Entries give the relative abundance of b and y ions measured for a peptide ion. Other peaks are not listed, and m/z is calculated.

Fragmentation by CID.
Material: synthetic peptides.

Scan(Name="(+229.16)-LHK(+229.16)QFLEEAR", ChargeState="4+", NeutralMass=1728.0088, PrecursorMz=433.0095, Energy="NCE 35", mz=np.array([175.119, 240.660, 246.156, 279.862, 309.166, 322.548, 343.254, 371.571, 375.199, 382.701, 409.266, 417.242, 419.289, 446.730, 452.280, 480.313, 483.318, 495.294, 504.241, 518.973, 556.853, 613.395, 617.325, 625.359, 677.916, 764.394]), int=np.array([3, 11, 29, 4, 3, 73, 2, 100, 13, 1, 40, 5, 42, 6, 30, 5, 29, 61, 47, 5, 18, 6, 23, 4, 4, 9]), ann=["y1", "b2++", "y2", "b3+++", "y5++", "b4+++", "b1", "b5+++", "y3", "y6++", "b6+++", "y8+++", "b3++", "y7++", "b7+++", "b2", "b4++", "b8+++", "y4", "b9+++", "b5++", "b6++", "y5", "y8++", "b7++", "y6"])

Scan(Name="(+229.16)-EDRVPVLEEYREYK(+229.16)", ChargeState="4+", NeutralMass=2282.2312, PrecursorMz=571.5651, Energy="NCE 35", mz=np.array([315.674, 359.213, 365.208, 376.276, 412.745, 463.269, 474.240, 486.599, 494.277, 518.950, 519.811, 539.339, 551.973, 558.798, 582.307, 584.332, 604.007, 623.319, 630.341, 636.662, 648.854, 668.382, 679.861, 729.409, 730.385, 777.922, 824.483, 827.456]), int=np.array([18, 6, 3, 10, 2, 4, 13, 1, 100, 6, 6, 21, 1, 10, 2, 25, 34, 7, 2, 3, 76, 9, 20, 7, 5, 17, 1, 5]), ann=["b3++", "b1", "b4++", "y1", "y4++", "b6++", "b2", "y9+++", "y5++", "y10+++", "b7++", "y2", "y11+++", "y6++", "b12+++", "b8++", "y12+++", "y7++", "b3", "b13+++", "b9++", "y3", "y8++", "b4", "b10++", "y10++", "y4", "y11++"])

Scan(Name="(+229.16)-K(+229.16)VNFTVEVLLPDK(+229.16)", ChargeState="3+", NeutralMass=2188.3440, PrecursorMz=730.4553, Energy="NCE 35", mz=np.array([294.681, 343.752, 351.223, 376.276, 474.308, 491.303, 571.355, 587.428, 588.355, 638.887, 686.497, 688.421, 701.440, 744.963, 801.505, 801.969, 814.524, 907.545, 913.592, 1042.635]), int=np.array([2, 1, 1, 15, 1, 3, 2, 7, 100, 34, 2, 87, 21, 72, 65, 57, 11, 3, 3, 3]), ann=["y3++", "b2++", "y4++", "y1", "b4++", "y2", "y8++", "b1", "y3", "b7++", "b2", "b8++", "y4", "b9++", "b10++", "y12++", "y5", "b12++", "y6", "y7"])

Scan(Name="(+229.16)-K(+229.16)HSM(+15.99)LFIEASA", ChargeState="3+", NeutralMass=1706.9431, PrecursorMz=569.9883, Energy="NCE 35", mz=np.array([177.087, 248.124, 377.167, 479.781, 490.251, 536.323, 561.268, 609.857, 666.399, 730.920, 766.439, 809.955]), int=np.array([4, 2, 2, 1, 3, 5, 1, 16, 40, 58, 100, 3]), ann=["y2", "y3", "y4", "b4++", "y5", "b5++", "y10++", "b6++", "b7++", "b8++", "b9++", "b10++"])

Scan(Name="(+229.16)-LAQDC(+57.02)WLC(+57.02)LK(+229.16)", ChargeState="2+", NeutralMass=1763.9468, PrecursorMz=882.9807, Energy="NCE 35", mz=np.array([343.254, 376.276, 414.291, 489.360, 542.350, 649.390, 657.377, 762.474, 817.408, 948.554, 1003.487, 1108.584, 1116.571, 1223.611, 1276.602, 1351.670, 1389.686, 1422.707]), int=np.array([21, 25, 18, 15, 15, 45, 100, 28, 18, 18, 23, 92, 29, 25, 17, 17, 14, 33]), ann=["b1", "y1", "b2", "y2", "b3", "y3", "b4", "y4", "b5", "y5", "b6", "y6", "b7", "y7", "b8", "y8", "b9", "y9"])

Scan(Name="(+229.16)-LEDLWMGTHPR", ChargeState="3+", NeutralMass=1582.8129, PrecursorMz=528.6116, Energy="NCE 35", mz=np.array([175.119, 205.119, 255.643, 272.172, 284.154, 343.254, 349.674, 409.231, 442.713, 472.297, 499.255, 510.278, 556.769, 567.300, 587.324, 621.290, 656.831, 698.340, 700.408, 705.358, 884.420, 886.487, 1017.528, 1074.549, 1175.597]), int=np.array([9, 2, 3, 23, 10, 7, 28, 13, 18, 13, 25, 24, 2, 100, 28, 4, 15, 54, 87, 3, 3, 49, 6, 1, 2]), ann=["y1", "y3++", "y4++", "y2", "y5++", "b1", "y6++", "y3", "y7++", "b2", "y8++", "y4", "y9++", "y5", "b3", "y10++", "b9++", "y6", "b4", "b10++", "y7", "b5", "b6", "b7", "b8"])

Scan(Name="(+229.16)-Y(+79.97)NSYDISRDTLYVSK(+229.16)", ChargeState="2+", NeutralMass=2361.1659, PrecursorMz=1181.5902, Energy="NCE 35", mz=np.array([376.276, 463.308, 473.200, 562.376, 587.243, 605.853, 649.369, 654.795, 674.275, 705.911, 712.308, 725.440, 762.832, 819.374, 837.338, 838.524, 844.956, 888.472, 900.906, 939.571, 945.494, 950.440, 952.365, 993.956, 1054.598, 1065.449, 1152.481, 1210.699, 1297.731, 1308.582, 1410.815, 1423.609, 1524.657, 1525.842, 1637.741, 1688.906, 1775.938, 1800.804, 1889.981, 1899.873, 1986.905]), int=np.array([17, 30, 5, 13, 6, 1, 1, 1, 2, 5, 1, 20, 1, 4, 6, 14, 2, 3, 3, 72, 10, 4, 100, 4, 25, 15, 6, 7, 15, 11, 90, 52, 3, 8, 3, 6, 4, 12, 4, 17, 2]), ann=["y1", "y2", "b1", "y3", "b2", "y8++", "y9++", "b8++", "b3", "y10++", "b9++", "y4", "b10++", "b11++", "b4", "y5", "y12++", "y13++", "b12++", "y6", "y14++", "b13++", "b5", "b14++", "y7", "b6", "b7", "y8", "y9", "b8", "y10", "b9", "b10", "y11", "b11", "y12", "y13", "b12", "y14", "b13", "b14"])

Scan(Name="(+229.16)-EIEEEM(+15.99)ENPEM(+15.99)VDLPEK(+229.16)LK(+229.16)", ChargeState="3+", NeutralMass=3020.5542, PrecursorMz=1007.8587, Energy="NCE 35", mz=np.array([376.276, 423.812, 536.860, 593.402, 601.339, 650.916, 730.382, 859.425, 887.015, 944.037, 975.660, 1072.713, 1135.503, 1185.797, 1211.118, 1249.546, 1267.108, 1300.824, 1323.650, 1399.892, 1773.023, 1836.772]), int=np.array([7, 14, 36, 100, 14, 14, 7, 14, 29, 21, 14, 50, 14, 29, 7, 36, 7, 21, 7, 7, 14, 14]), ann=["y1", "y3++", "y5++", "y6++", "b3", "y7++", "b4", "b5", "y11++", "y12++", "y4", "y5", "b7", "y6", "y16++", "b8", "b17++", "y7", "b18++", "y8", "y11", "b13"])

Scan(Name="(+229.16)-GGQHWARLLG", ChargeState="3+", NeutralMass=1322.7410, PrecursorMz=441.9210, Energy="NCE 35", mz=np.array([189.123, 305.169, 344.213, 358.216, 398.209, 426.746, 433.727, 458.309, 472.272, 490.775, 511.778, 529.346, 568.320, 609.331, 624.862, 715.425, 852.484]), int=np.array([1, 68, 5, 7, 50, 29, 5, 9, 84, 2, 10, 100, 25, 45, 7, 85, 1]), ann=["y2", "b4++", "b2", "y6++", "b5++", "y7++", "b6++", "y4", "b3", "y8++", "b7++", "y5", "b8++", "b4", "b9++", "y6", "y7"])

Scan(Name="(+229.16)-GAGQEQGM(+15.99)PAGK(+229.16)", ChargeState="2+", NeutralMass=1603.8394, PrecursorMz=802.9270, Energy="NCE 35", mz=np.array([287.192, 358.229, 376.276, 415.250, 433.297, 504.334, 531.776, 543.309, 601.387, 659.835, 672.351, 857.431, 933.503, 1004.467, 1062.545, 1101.520, 1172.557, 1190.604, 1229.578, 1247.625]), int=np.array([5, 7, 10, 9, 30, 4, 2, 23, 100, 7, 39, 16, 13, 49, 10, 2, 12, 4, 2, 10]), ann=["b1", "b2", "y1", "b3", "y2", "y3", "y8++", "b4", "y4", "y11++", "b5", "b7", "y7", "b8", "y8", "b9", "b10", "y9", "b11", "y10"])

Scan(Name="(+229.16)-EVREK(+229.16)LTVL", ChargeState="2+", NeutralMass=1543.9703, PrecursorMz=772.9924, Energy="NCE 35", mz=np.array([359.213, 458.281, 544.355, 550.845, 593.890, 607.387, 614.382, 657.911, 707.445, 743.425, 802.560, 931.603, 1087.704, 1186.772, 1314.815]), int=np.array([7, 2, 2, 7, 100, 12, 6, 39, 59, 26, 10, 7, 1, 5, 1]), ann=["b1", "b2", "y7++", "b5++", "y8++", "b6++", "b3", "b7++", "b8++", "b4", "y5", "y6", "y7", "y8", "b7"])

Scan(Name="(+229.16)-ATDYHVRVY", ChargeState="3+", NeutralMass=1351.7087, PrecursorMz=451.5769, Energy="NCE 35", mz=np.array([301.207, 337.193, 409.206, 418.724, 437.251, 517.282, 536.319, 586.325, 673.378, 680.345]), int=np.array([8, 21, 8, 100, 7, 62, 25, 3, 3, 10]), ann=["b1", "y5++", "b5++", "y6++", "y3", "b3", "y4", "b8++", "y5", "b4"])

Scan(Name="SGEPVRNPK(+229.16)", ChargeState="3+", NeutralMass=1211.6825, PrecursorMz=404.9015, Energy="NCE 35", mz=np.array([145.061, 237.168, 274.103, 313.666, 371.156, 372.240, 376.276, 421.774, 470.225, 473.328, 534.822, 563.333]), int=np.array([5, 3, 14, 11, 2, 2, 1, 1, 100, 2, 5, 2]), ann=["b2", "y2++", "b3", "b6++", "b4", "y4++", "y1", "y5++", "b5", "y2", "y7++", "y8++"])